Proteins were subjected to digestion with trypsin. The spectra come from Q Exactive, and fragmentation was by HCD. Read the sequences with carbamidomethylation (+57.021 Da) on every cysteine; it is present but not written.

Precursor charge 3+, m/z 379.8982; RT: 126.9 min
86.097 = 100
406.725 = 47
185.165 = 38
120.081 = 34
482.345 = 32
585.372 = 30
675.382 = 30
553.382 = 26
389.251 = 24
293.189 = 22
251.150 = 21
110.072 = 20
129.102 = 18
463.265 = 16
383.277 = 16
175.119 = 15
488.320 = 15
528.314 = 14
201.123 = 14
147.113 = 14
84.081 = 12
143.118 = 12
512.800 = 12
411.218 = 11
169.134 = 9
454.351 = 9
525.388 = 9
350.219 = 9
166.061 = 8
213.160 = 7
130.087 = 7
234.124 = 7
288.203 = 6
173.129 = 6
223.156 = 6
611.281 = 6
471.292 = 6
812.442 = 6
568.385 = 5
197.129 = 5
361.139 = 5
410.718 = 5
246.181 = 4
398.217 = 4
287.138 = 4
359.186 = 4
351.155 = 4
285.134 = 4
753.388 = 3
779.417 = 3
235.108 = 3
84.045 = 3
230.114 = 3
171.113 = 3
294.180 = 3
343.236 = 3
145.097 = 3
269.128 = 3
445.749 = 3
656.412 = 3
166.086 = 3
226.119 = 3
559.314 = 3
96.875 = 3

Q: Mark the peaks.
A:
  86.10 Imm-L/I
  406.73 y7²⁺
  185.17 a2
  120.08 Imm-F
  675.38 y6
  251.15 internal-LH
  110.07 Imm-H
  129.10 y1-H2O
  463.27 y8²⁺
  528.31 y5
  147.11 y1
  84.08 Imm-K-NH3
  512.80 y9²⁺
  350.22 internal-VLH
  213.16 b2
  130.09 y1-NH3
  223.16 internal-LH-CO
  471.29 y4
  812.44 y7
  246.18 y2
  398.22 internal-LHF
  285.13 internal-HF
  84.05 Imm-Q-NH3
  226.12 internal-PQ

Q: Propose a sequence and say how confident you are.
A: LVLHFGPQVK (0.99)
Probable second peptide in the scan: RLLVAPVTLR (3+, m/z 379.92): y1 175.12, y2 288.20, b3 383.28, y3 389.25, b4 482.35, y4 488.32, b5 553.38, y5 585.37, y6 656.41